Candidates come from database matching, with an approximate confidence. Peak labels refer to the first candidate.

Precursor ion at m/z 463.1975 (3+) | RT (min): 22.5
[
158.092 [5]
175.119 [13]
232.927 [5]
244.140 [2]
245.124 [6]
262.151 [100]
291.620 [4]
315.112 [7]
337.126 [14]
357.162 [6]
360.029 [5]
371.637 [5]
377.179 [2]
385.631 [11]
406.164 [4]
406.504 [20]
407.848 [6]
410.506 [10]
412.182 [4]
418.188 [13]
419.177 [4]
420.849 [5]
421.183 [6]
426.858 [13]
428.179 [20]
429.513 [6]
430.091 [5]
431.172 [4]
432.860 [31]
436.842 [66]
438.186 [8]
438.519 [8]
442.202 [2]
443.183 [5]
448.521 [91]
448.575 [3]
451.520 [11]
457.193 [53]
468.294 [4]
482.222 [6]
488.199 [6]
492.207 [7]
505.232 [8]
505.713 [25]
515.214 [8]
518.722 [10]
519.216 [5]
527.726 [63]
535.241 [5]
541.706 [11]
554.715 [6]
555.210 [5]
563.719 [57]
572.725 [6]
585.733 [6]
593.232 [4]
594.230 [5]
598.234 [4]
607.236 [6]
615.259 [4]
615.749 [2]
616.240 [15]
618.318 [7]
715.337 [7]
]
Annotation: -
Best match: no confident match
Precursor neutral mass: 1386.571 Da

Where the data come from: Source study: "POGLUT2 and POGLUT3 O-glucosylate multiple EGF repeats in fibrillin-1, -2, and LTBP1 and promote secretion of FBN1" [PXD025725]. Organism: Homo sapiens. The sample: strain: HEK293T; material: recombinant protein purified from conditioned medium; genotype: wild type; protein: FBN2 N-terminal fragment. Peptides were generated by digestion with trypsin. The fragmentation method was HCD, and the measurements were made on Q Exactive.